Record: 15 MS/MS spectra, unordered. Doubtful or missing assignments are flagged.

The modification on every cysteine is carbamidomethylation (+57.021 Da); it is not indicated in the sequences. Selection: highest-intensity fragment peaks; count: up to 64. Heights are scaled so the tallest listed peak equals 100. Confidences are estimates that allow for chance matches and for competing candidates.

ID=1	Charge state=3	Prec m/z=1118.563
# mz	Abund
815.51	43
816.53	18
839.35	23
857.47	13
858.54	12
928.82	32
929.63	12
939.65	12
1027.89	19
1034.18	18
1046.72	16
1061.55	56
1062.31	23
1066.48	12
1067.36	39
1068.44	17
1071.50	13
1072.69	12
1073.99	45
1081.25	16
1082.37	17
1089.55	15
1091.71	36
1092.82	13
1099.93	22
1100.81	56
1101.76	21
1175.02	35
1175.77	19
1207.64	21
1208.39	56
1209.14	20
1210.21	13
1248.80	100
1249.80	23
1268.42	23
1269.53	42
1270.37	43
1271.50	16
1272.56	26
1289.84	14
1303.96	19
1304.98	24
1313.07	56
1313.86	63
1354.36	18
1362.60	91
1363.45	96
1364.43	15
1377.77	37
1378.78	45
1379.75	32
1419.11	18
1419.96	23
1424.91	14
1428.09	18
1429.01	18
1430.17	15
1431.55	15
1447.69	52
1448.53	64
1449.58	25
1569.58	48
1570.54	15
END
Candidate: SKGWGIVEFESPEEALHAIQTLN(deam)GAELGGRR picked at isotope +1 (toss-up)
Fragment ions: y8 815.51 | y12 1272.56 | y20 2+ 1067.36 | y22 2+ 1175.02 | y23 2+ 1248.80 | y24 2+ 1313.07 | y25 2+ 1362.60 | y26 2+ 1419.11 | y27 2+ 1447.69 | y29 2+ 1569.58 | y29 3+ 1046.72 | y30 3+ 1089.55 | b8 857.47 | b23 2+ 1269.53 | b8-H2O 839.35 | y8 isotope 816.53

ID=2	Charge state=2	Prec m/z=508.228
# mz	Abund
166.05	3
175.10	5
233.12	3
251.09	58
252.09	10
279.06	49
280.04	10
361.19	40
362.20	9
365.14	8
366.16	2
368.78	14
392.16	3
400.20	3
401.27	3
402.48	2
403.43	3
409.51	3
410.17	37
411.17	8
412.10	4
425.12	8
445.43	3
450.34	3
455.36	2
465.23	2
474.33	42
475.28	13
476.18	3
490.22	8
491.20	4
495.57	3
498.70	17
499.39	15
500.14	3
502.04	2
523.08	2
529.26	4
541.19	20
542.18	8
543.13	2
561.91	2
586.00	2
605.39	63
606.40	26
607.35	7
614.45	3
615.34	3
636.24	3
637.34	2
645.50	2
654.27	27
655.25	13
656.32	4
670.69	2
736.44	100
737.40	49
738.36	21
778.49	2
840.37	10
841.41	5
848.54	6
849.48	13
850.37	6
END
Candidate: DYMMLWR picked at isotope +1 (near certain)
Mods: none
Protein: Glycosyl transferase CAP10 domain-containing protein (CHLRE_08g373346v5, A0A2K3DHE7)
Protein positions: 219-225
Order not fixed by the main ion series: D1-Y2
Fragment ions: y1 175.10 | y2 361.19 | y3 474.33 | y4 605.39 | y5 736.44 | y5 2+ 368.78 | b2 279.06 | b3 410.17 | b4 541.19 | b5 654.27 | b6 840.37 | b3-H2O 392.16 | b5-H2O 636.24 | a2 251.09 | precursor-H2O 2+ 498.70 | y2 isotope 362.20 | b3 isotope 411.17 | y3 isotope 475.28 | b4 isotope 542.18 | y4 isotope 606.40 | b5 isotope 655.25 | y5 isotope 737.40 | b6 isotope 841.41

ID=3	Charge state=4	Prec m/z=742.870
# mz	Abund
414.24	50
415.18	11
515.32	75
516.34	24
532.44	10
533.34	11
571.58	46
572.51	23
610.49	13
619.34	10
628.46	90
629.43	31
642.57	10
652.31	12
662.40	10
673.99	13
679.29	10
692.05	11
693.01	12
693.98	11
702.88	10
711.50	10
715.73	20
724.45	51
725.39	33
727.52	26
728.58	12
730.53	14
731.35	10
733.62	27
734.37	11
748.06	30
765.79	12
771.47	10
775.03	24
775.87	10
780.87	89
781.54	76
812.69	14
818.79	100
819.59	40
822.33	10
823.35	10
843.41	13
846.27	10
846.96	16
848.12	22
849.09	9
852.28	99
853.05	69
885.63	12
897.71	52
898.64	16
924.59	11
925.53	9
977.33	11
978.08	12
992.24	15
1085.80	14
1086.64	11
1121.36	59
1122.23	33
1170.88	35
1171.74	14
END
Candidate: SVHVGVAQPAAGGDRYEVCTDAVLTPAAR picked at isotope +1 (very likely)
Mods: only the fixed ones
Protein: tRNA (guanine-N(7)-)-methyltransferase non-catalytic subunit (CHLRE_08g374800v5, A0A2K3DHL4)
Protein positions: 517-545
Order not fixed by the main ion series: S1-E17, C19-D21, P26-R29
Fragment ions: y4 414.24 | y5 515.32 | y6 628.46 | y7 727.52 | b17 2+ 848.12 | b18 2+ 897.71 | b21 2+ 1085.80 | b21 3+ 724.45 | b22 2+ 1121.36 | b22 3+ 748.06 | b23 2+ 1170.88 | b23 3+ 780.87 | b24 3+ 818.79 | b25 3+ 852.28 | y6-H2O 610.49 | y4 isotope 415.18 | y5 isotope 516.34 | y6 isotope 629.43 | y7 isotope 728.58

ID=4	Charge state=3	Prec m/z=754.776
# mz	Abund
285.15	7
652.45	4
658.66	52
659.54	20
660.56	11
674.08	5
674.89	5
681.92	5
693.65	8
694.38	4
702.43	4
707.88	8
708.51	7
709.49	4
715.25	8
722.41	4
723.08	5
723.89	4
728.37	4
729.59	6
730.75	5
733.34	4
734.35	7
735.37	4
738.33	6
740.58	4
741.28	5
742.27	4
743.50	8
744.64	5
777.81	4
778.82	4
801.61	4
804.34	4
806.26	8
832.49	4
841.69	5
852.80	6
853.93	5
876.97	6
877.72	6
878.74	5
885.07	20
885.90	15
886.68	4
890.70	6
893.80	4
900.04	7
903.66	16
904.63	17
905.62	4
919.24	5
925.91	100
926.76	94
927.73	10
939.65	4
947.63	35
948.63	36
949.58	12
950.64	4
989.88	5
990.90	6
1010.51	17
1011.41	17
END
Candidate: AAAAKPAAPKPAAAKPAAPQPAAPK (likely)
Fragment ions: y7 708.51 | y10 947.63 | y15 2+ 693.65 | y18 2+ 841.69 | y20 2+ 925.91 | b4 285.15 | b8 652.45 | b15 2+ 658.66 | b23 2+ 1010.51 | y7 isotope 709.49

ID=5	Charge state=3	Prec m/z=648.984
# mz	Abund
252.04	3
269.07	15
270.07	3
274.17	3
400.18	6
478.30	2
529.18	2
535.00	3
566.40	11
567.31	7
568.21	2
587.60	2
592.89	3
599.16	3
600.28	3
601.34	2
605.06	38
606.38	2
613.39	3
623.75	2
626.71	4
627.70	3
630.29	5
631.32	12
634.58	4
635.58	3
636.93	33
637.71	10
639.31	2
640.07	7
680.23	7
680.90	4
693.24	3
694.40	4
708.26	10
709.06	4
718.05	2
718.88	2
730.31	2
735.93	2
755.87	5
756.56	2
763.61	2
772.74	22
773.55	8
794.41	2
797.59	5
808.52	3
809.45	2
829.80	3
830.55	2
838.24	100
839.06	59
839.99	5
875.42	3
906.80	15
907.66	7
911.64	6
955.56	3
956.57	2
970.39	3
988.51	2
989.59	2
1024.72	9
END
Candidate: MHMEFAQLFNKPFFR picked at isotope +2 (near certain)
Mods: none
Protein: Uncharacterized protein (CHLRE_03g163050v5, A0A2K3DWJ1)
Protein positions: 222-236
Order not fixed by the main ion series: A6-Q7, P12-R15
Fragment ions: y4 566.40 | y5 694.40 | y6 808.52 | y7 955.56 | y7 2+ 478.30 | y8 2+ 535.00 | y10 2+ 634.58 | y11 2+ 708.26 | y12 2+ 772.74 | y13 2+ 838.24 | y14 2+ 906.80 | y14 3+ 605.06 | b2 269.07 | b3 400.18 | b4 529.18 | b7 875.42 | b8 988.51 | y6 isotope 809.45 | y7 isotope 956.57 | b8 isotope 989.59

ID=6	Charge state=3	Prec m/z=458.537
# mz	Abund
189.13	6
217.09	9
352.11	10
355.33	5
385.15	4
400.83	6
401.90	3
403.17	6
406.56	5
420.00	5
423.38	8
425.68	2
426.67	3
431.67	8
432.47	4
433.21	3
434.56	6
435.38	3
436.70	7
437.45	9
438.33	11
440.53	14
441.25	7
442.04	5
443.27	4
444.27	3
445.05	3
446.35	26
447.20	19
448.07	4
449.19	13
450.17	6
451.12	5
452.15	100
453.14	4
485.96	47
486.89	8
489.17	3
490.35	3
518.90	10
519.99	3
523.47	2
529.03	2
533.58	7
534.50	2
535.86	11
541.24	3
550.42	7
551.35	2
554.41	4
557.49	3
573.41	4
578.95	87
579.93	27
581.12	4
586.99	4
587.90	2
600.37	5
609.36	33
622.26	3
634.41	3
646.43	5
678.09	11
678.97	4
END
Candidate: DTGEPYFHNHR picked at isotope +1 (very likely)
Mods: none
Protein: Uncharacterized protein (CHLRE_04g231124v5, A8JIB8)
Protein positions: 147-157
Order not fixed by the main ion series: D1-T2, G3-E4, Y6-R11
Fragment ions: y6 2+ 437.45 | y7 2+ 485.96 | y9 2+ 578.95 | b2 217.09 | b4 403.17 | precursor-H2O 3+ 452.15

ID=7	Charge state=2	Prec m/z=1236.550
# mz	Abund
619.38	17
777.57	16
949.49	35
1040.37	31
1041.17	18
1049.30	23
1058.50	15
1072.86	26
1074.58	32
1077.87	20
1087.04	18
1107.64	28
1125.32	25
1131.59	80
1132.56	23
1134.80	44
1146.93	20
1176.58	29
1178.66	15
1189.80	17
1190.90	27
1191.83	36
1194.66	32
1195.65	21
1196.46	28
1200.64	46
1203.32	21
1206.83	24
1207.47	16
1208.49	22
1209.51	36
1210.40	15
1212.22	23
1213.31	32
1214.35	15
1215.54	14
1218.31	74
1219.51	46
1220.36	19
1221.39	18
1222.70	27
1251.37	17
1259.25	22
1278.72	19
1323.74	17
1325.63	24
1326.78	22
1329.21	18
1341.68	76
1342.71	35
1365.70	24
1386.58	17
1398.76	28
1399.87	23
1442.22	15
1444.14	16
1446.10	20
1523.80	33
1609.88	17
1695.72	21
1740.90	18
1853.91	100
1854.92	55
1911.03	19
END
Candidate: KWSFDLGDGTSFGPNMIGWGNW (near certain)
Mods: none
Protein: GH16 domain-containing protein (CHLRE_02g115950v5, A0A2K3E3A1)
Protein positions: 52-73
Order not fixed by the main ion series: K1-L6, G7-D8, G9-T10, P14-N15, G20-N21
Fragment ions: y5 619.38 | y9 1074.58 | y10 1131.59 | y11 1278.72 | y12 1365.70 | y14 1523.80 | y16 1695.72 | b6 777.57 | b8 949.49 | b10 1107.64 | b11 1194.66 | b12 1341.68 | b13 1398.76 | b15 1609.88 | b16 1740.90 | b17 1853.91 | b18 1911.03 | b19 2+ 1049.30 | b21 2+ 1134.80 | b11-H2O 1176.58 | b12-H2O 1323.74 | y10 isotope 1132.56 | b11 isotope 1195.65 | b12 isotope 1342.71 | b13 isotope 1399.87 | b17 isotope 1854.92

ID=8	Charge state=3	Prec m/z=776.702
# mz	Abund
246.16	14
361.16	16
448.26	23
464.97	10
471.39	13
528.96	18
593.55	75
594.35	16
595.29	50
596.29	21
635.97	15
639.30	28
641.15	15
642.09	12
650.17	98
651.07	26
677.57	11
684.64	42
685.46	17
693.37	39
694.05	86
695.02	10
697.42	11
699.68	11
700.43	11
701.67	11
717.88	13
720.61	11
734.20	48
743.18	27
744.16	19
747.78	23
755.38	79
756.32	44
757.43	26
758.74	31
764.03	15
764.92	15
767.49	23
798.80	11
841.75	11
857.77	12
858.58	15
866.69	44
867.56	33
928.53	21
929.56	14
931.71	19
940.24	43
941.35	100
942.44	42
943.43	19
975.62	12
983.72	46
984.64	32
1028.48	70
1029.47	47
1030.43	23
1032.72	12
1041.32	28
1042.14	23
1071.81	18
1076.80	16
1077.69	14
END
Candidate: NAFRPQTIQELSWCFSDAR picked at isotope +2 (near certain)
Mods: only the fixed ones
Protein: 1,4-dihydroxy-2-naphthoyl-CoA synthase (CHLRE_02g114250v5, A0A2K3E365)
Protein positions: 120-138
Order not fixed by the main ion series: N1-I8
Fragment ions: y2 246.16 | y3 361.16 | y4 448.26 | y5 595.29 | y6 755.38 | y7 941.35 | y8 1028.48 | y10 2+ 635.97 | b8 928.53 | b8 2+ 464.97 | b9 2+ 528.96 | b10 2+ 593.55 | b11 2+ 650.17 | b12 2+ 693.37 | b14 2+ 866.69 | b15 2+ 940.24 | b16 2+ 983.72 | b17 2+ 1041.32 | b18 2+ 1076.80 | b6-NH3 697.42 | y5 isotope 596.29 | y6 isotope 756.32 | b8 isotope 929.56 | y7 isotope 942.44 | y8 isotope 1029.47

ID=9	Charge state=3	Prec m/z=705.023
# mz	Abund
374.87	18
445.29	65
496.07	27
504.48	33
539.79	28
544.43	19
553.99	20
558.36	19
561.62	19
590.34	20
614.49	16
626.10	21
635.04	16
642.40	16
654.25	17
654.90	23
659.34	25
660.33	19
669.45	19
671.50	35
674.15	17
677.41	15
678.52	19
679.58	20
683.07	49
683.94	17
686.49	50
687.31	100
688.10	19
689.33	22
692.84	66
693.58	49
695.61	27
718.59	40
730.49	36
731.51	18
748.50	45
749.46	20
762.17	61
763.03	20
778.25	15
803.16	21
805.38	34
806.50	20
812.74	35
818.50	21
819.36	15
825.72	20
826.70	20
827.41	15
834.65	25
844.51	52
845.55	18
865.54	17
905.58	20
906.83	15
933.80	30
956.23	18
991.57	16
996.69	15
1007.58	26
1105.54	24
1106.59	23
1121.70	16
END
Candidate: VFGFKSNLLDWGPNFQSR picked at isotope +1 (toss-up)
Fragment ions: y6 748.50 | y7 805.38 | y8 991.57 | y9 2+ 553.99 | y16 2+ 933.80 | b10 1121.70 | b10 2+ 561.62 | b12 2+ 683.07 | y6 isotope 749.46 | y7 isotope 806.50

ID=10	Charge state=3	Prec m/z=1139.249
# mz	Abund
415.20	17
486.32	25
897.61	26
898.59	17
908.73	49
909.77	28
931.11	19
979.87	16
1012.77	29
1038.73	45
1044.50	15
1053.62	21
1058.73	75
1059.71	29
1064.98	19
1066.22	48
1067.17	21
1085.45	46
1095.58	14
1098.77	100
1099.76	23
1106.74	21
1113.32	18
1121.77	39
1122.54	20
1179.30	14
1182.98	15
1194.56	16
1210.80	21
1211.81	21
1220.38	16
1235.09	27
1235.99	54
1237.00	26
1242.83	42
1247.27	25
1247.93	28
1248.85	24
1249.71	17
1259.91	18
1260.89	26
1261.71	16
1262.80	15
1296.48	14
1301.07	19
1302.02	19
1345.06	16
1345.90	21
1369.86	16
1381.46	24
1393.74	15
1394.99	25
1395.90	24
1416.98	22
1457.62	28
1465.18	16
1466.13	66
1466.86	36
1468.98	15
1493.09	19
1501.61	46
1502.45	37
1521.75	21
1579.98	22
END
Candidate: LTAQHGADALLSTIWPLEAEDEGVAVAAVAPNGK picked at isotope +1 (toss-up); LTAQ(deam)HGADALLSTIWPLEAEDEGVAVAAVAPNGK (long shot)
Fragment ions (top candidate): y4 415.20 | y5 486.32 | y10 897.61 | y12 1053.62 | y30 2+ 1501.61 | b24 2+ 1259.91 | b26 2+ 1345.06 | b29 2+ 1465.18 | y10 isotope 898.59

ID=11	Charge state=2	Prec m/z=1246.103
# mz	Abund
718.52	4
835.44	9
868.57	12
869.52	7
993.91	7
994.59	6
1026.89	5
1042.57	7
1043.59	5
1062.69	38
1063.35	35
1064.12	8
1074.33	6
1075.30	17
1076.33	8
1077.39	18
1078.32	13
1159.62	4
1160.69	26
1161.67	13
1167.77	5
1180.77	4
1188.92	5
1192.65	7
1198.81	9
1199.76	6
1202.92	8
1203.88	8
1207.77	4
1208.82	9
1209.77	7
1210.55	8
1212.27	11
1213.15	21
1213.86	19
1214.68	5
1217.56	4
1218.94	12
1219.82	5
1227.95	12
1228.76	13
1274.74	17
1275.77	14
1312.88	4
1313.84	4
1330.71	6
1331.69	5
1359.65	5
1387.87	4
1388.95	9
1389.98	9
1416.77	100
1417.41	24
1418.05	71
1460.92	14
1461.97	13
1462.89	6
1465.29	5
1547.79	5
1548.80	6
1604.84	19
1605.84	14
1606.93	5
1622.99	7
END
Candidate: MAVVAEATLGSWNPEVEFAGNAAR picked at isotope +1 (very likely)
Mods: none
Protein: Uncharacterized protein (CHLRE_07g313450v5, A0A2K3DII2)
Protein positions: 450-473
Order not fixed by the main ion series: M1-L9, P14-V16, E17-R24
Fragment ions: y8 835.44 | y11 1160.69 | y12 1274.74 | y13 1460.92 | y14 1547.79 | y15 1604.84 | b13 1330.71 | b9-H2O 868.57 | b13-H2O 1312.88 | b13-NH3 1313.84 | y11 isotope 1161.67 | y12 isotope 1275.77 | b13 isotope 1331.69 | y13 isotope 1461.97 | y15 isotope 1605.84

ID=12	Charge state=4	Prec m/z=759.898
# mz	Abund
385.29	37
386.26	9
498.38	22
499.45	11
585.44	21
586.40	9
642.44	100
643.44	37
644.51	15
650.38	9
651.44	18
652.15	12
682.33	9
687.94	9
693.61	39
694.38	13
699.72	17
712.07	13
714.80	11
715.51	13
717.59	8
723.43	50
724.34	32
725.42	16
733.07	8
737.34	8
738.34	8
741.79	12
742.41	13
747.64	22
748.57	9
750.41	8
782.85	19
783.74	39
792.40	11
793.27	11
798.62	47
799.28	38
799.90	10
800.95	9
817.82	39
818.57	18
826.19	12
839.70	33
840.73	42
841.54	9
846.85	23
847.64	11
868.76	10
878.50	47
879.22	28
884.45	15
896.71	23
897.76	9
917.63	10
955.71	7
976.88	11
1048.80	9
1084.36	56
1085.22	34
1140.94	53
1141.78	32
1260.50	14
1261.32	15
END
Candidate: IAFVEFHHAEGALAALN(deam)CSGALLGSLPIR picked at isotope +1 (toss-up); IAFVEFHHAEGALAALNCSGALLGSLPIR picked at isotope +2 (toss-up)
Protein: RRM domain-containing protein (CHLRE_10g439700v5, A8IIL8)
Protein positions: 334-362
Fragment ions (top candidate): y3 385.29 | y4 498.38 | y5 585.44 | y6 642.44 | y8 868.76 | b13 2+ 712.07 | b14 2+ 747.64 | b15 2+ 782.85 | b16 2+ 839.70 | b18 2+ 976.88 | b21 2+ 1084.36 | b21 3+ 723.43 | b22 2+ 1140.94 | b24 3+ 817.82 | b21-H2O 3+ 717.59 | y3 isotope 386.26 | y5 isotope 586.40 | y6 isotope 643.44

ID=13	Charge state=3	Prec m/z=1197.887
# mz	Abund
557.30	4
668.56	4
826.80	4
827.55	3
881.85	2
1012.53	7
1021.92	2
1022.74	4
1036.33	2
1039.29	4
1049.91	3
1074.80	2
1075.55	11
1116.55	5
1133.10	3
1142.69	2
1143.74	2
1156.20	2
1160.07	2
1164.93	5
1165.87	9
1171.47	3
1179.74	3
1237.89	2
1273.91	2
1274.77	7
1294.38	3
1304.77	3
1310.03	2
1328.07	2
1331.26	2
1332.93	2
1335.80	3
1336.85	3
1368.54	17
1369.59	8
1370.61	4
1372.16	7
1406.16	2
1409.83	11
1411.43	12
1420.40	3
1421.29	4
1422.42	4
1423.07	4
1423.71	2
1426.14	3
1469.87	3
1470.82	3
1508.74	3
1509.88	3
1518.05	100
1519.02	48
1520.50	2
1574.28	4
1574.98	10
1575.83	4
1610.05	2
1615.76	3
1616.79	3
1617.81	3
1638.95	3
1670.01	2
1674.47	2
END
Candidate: MLAGALPSDPMEGEDGEEPESLPQFN(deam)VSYKPQK (long shot); MLAGALPSDPMEGEDGEEPESLPQFNVSYKPQK picked at isotope +1 (long shot); MLAGALPSDPMEGEDGEEPESLPQ(deam)FNVSYKPQK (long shot); MLAGALPSDPMEGEDGEEPESLPQFNVSYKPQ(deam)K (long shot)
Protein: Uncharacterized protein (CHLRE_09g409350v5, A0A2K3DFI2)
Protein positions: 401-433
Fragment ions (top candidate): y24 2+ 1368.54 | y25 2+ 1426.14 | y26 2+ 1469.87 | y27 2+ 1518.05 | y28 2+ 1574.98 | y30 2+ 1638.95 | y31 2+ 1674.47 | b6 557.30 | b26 2+ 1372.16

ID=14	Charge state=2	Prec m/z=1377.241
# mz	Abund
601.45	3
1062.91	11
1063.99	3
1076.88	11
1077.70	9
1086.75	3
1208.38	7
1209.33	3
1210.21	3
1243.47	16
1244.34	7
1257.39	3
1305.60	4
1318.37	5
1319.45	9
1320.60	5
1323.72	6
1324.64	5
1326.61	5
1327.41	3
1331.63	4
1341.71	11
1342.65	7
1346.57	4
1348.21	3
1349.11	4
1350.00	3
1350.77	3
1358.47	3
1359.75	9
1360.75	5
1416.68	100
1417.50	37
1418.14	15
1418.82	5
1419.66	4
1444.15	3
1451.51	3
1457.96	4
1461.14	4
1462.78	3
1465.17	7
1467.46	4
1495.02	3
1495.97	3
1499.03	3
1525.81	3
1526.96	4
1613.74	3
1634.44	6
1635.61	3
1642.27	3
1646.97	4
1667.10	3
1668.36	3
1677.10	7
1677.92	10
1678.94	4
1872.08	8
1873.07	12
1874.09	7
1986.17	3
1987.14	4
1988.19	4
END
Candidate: VGKGGAIIANPNCSTIIALMAVTPLDR picked at isotope +1 (long shot)
Fragment ions: y5 601.45 | y10 1086.75 | y17 1872.08 | y18 1986.17 | a16 1525.81 | b22 2+ or y20-H2O 2+ 1076.88 | y18 isotope 1987.14

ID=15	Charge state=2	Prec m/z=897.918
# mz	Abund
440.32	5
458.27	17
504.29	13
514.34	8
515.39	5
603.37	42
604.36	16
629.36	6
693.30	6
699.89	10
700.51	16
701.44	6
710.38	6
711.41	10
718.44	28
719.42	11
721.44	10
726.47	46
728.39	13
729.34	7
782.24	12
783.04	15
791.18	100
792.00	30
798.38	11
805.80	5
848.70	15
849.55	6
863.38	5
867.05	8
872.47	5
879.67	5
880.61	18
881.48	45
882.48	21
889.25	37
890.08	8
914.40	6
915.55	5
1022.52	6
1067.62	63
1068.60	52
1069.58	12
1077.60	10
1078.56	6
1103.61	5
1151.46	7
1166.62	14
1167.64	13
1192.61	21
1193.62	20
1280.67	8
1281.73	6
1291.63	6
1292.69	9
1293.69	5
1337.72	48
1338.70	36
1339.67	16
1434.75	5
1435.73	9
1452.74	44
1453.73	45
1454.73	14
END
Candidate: VDKN(deam)GNVWYDVNNTR (near certain)
Mods: deamidation on N4
Protein: Uncharacterized protein (CHLRE_09g406600v5, A8J7S1)
Protein positions: 269-283
Order not fixed by the main ion series: N12-R15
Fragment ions: y4 504.29 | y5 603.37 | y6 718.44 | y7 881.48 | y8 1067.62 | y9 1166.62 | y10 1280.67 | y11 1337.72 | y12 1452.74 | y13 2+ 791.18 | y14 2+ 848.70 | b4 458.27 | b6 629.36 | b7 728.39 | b8 914.40 | b9 1077.60 | b10 1192.61 | b11 1291.63 | y7-H2O 863.38 | y12-H2O 1434.75 | y12-NH3 1435.73 | b4-H2O 440.32 | b7-H2O 710.38 | b7-NH3 711.41 | precursor-H2O 2+ 889.25 | y5 isotope 604.36 | y6 isotope 719.42 | b7 isotope 729.34 | y7 isotope 882.48 | y8 isotope 1068.60 | b9 isotope 1078.56 | y10 isotope 1281.73 | y11 isotope 1338.70 | y12 isotope 1453.73

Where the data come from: The sample comes from Chlamydomonas reinhardtii. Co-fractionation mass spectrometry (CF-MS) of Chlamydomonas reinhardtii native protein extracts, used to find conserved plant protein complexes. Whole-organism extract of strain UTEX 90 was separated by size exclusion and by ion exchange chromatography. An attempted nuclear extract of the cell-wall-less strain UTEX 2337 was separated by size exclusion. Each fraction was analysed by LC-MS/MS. Proteins were proteolysed with trypsin. Fragments were measured at unit resolution, so match them within 0.5 m/z.